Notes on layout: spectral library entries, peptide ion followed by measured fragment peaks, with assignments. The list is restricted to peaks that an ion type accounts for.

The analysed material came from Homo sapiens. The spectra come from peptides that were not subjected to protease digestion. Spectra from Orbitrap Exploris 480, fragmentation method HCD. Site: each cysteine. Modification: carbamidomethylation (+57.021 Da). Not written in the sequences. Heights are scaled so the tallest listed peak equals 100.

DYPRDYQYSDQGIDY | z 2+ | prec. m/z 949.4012
    136.076=100 immonium Y
    297.109=55 y2
    251.103=55 a2
    938.403=42 b7
    1303.516=42 b10
    1488.610=34 b12
    1101.466=28 b8
    1188.511=23 b9
    182.081=22 y1
    143.118=21 int(GI-CO)
    744.803=21 b12^2+
    286.141=17 int(GID)
    244.093=17 int(DQ)
    301.115=16 int(DQG)
    1432.589=16 b11 13C
    171.113=16 int(GI)
    388.149=16 int(SDQG)
    279.097=15 b2
    1431.586=14 b11
    910.411=13 a7
    229.118=11 int(ID)
    660.312=11 int(PRDYQ)
ID confidence: 99%

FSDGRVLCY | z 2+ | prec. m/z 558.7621
    120.081=100 immonium F
    969.446=32 y8
    882.415=29 y7
    207.113=19 a2
    767.388=16 y6
    775.411=12 b7
    136.076=11 immonium Y
    342.112=11 y2
    133.043=10 immonium C(cam)
    182.081=9 y1
    747.415=9 a7
    563.256=6 b5
    235.108=6 b2
    662.325=5 b6
    634.331=4 a6
    324.101=4 y2-H2O
    935.443=3 b8
    907.443=3 a8
    274.123=2 int(LC)
ID confidence: 99%

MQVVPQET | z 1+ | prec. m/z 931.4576
    474.220=100 y4
    226.119=75 int(PQ)
    359.175=75 b3
    260.107=66 b2
    355.161=43 int(PQE)
    457.193=13 y4-NH3
    456.211=10 y4-H2O
    198.124=9 int(PQ-CO)
    573.288=7 y5
    377.168=6 y3
    458.246=6 b4
    430.250=5 a4
    258.109=3 int(QE)
    120.066=3 y1
    231.098=2 y2-H2O
    454.230=2 int(VPQE)
    228.136=2 int(QV)
    331.179=2 a3
    200.139=2 int(QV-CO)
    325.188=1 int(VPQ)
    441.215=1 b4-NH3
ID confidence: 98%